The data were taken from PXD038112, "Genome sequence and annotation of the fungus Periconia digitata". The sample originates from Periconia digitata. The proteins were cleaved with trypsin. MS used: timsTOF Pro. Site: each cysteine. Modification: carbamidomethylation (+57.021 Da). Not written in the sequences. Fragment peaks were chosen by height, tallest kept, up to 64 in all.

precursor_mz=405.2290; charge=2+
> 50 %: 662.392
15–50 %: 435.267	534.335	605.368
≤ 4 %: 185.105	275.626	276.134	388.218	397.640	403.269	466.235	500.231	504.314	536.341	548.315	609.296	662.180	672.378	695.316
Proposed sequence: FGAVIFR
Probability: 90%
Modifications: none
Precursor error: -19.9 ppm
Cleavages seen: 4 of 6
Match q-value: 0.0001
Protein match: TOG domain-containing protein (PDIGIT_LOCUS11610, A0A9W4XXU1)
Precursor neutral mass: 808.443 Da
Fragment ions:
276.134 b3
435.267 y3
534.335 y4
605.368 y5
662.392 y6